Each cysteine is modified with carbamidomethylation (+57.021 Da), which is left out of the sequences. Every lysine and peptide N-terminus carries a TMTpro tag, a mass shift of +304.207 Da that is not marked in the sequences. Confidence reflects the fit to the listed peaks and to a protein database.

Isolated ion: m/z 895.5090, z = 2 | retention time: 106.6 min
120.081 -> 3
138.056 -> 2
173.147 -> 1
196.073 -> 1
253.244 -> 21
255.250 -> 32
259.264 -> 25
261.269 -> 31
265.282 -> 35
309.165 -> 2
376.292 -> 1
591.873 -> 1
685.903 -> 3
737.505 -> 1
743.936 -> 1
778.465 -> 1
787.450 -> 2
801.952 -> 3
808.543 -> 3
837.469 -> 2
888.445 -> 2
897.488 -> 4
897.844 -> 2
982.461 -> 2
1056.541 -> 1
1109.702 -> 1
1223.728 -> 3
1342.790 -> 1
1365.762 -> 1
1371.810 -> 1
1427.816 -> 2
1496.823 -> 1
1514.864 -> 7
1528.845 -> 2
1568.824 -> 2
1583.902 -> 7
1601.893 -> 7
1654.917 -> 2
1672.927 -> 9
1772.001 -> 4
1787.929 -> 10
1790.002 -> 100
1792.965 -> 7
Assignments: 1790.00: precursor+, 1672.93: b12+, 1514.86: b10+, 1583.90: b11-H2O+, 1601.89: b11+, 120.08: imm F, 1223.73: b7+, 685.90: b8++, 808.54: b2+, 1427.82: b9+, 982.46: y11+, 1654.92: b12-H2O+, 1496.82: b10-H2O+, 1109.70: b5+, 737.51: b1+
Top hit: KAPGFGGFGSSAV (probable)
Theoretical neutral mass: 1789.0020 Da
Precursor mass error: +0.8 ppm
Bonds covered: 9 of 12
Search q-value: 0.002
Observed mass: 1789.003 Da
Residues whose order the peaks leave open: P3-F5

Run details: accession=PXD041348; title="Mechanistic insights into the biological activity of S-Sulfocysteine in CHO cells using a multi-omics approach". The sample comes from Cricetulus griseus. Sample conditions: run type: fraction series; strain: CHO-K1 GS; material: cells; extract: tryptic peptides, high pH reversed-phase fraction; fraction: fraction 4. Protease: trypsin. Data were collected on timsTOF Pro.